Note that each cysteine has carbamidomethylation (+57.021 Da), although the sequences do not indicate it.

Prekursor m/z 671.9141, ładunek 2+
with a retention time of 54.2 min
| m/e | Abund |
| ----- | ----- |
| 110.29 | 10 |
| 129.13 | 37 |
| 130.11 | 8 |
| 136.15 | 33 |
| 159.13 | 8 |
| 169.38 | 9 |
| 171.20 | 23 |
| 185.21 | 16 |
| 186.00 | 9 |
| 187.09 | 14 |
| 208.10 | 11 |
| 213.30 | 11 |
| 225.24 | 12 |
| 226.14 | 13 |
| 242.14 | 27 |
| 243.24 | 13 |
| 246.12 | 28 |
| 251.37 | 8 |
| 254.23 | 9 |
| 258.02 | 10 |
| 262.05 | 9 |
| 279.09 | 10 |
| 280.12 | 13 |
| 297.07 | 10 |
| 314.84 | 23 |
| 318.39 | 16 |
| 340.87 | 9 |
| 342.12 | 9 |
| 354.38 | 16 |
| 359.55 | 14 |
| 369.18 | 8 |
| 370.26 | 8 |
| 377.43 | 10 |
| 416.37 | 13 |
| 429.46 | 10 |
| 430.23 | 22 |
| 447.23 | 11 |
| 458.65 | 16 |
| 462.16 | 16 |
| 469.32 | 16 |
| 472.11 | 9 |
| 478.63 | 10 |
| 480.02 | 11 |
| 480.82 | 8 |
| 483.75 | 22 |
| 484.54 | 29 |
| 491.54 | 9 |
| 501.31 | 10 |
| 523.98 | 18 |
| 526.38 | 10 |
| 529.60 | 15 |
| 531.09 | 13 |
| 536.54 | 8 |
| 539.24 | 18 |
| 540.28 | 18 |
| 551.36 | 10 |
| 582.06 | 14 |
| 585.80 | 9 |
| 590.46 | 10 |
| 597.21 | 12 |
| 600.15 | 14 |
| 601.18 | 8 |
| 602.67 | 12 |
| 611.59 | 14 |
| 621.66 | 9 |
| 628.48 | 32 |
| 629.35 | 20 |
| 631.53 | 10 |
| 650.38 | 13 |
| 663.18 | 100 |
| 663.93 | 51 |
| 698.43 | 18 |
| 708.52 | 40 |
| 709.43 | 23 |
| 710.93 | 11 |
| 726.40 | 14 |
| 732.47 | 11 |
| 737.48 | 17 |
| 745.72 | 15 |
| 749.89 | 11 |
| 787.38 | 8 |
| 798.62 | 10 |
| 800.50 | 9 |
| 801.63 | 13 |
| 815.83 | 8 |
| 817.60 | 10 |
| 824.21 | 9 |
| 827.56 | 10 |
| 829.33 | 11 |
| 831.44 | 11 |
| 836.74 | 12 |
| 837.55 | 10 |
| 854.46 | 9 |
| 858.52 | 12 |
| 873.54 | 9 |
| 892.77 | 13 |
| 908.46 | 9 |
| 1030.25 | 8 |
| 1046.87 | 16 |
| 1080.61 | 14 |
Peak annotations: [(246.12, "y2 +VK"), (416.37, "y4 +GI"), (737.48, "y7 +HAL"), (369.18, "y7^2"), (836.74, "y8 +V"), (1046.87, "y10 +PL"), (523.98, "y10^2"), (226.14, "b2 +QP"), (297.07, "b3 +A"), (129.13, "y1-H2O"), (208.10, "b2-H2O"), (279.09, "b3-H2O"), (280.12, "b3-NH3"), (726.40, "b7-NH3"), (1080.61, "b11-NH3"), (663.18, "parent-H2O^2")]
Peptide call: QPAPLVHALGIVK - 99%
Mass error: +0.3 ppm
Bonds covered: 6 of 12
Source protein: Fumarate hydratase class II (fumC, A0AAX3W8Y6)
Protein positions: 47-59

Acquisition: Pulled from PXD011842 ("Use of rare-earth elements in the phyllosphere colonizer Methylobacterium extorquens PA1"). organism=Methylorubrum extorquens PA1. Recorded for this sample: strain: PA1; material: bacterial cells. Digested with trypsin. The instrument was Orbitrap Fusion, and the fragmentation method was HCD. MS2 resolution: low (0.5 m/z tolerance).